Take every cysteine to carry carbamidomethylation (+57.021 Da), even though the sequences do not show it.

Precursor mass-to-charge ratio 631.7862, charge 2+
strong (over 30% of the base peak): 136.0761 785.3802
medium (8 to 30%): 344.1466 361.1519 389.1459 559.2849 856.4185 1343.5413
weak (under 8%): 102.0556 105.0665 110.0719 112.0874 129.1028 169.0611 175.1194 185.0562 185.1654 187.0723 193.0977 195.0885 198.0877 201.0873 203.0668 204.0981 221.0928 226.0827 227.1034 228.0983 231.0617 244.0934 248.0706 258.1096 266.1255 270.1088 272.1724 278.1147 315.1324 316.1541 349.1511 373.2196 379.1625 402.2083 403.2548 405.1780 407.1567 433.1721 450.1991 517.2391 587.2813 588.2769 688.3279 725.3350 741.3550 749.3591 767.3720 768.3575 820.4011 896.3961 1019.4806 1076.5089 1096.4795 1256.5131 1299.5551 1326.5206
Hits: {"EGGYAPEGETPR": "99%"}
Chemical formula: C53H79N15O21
Monoisotopic mass: 1261.5575 Da
Matched intensity: 64%
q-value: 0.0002
Source protein: Small ribosomal subunit protein uS4 (rpsD, A0ABY3ZAN9)
Protein positions: 155-166
Species: Streptomyces rimosus
Observed mass: 1261.558 Da
Ions assigned: {"a(1)": 102.0556, "imm R-NH3": 112.0874, "imm Y": 136.0761, "b(2)-H2O": 169.0611, "y(1)": 175.1194, "b(2)": 187.0723, "int GY-CO": 193.0977, "int GY": 221.0928, "b(3)-H2O": 226.0827, "int PE": 227.1034, "b(3)": 244.0934, "y(2)": 272.1724, "int GGY": 278.1147, "int GGYA": 349.1511, "y(3)": 373.2196, "a(4)": 379.1625, "b(4)-H2O": 389.1459, "b(4)": 407.1567, "y(5)": 559.2849, "y(6)": 688.3279, "y(7)-H2O": 767.3720, "y(7)-NH3": 768.3575, "y(7)": 785.3802, "y(8)": 856.4185, "y(9)": 1019.4806, "y(10)": 1076.5089}

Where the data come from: organism=Streptomyces rimosus subsp. rimosus. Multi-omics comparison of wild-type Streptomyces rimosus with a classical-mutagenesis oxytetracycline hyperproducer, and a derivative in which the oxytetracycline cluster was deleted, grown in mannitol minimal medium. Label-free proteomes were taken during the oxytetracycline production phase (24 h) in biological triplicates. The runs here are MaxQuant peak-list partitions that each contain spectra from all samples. Conditions of this sample: material: cells. Cleavage enzyme: trypsin. Instrument: Q Exactive HF. Fragment m/z values are singly charged equivalents where a charge could be assigned, and as recorded otherwise.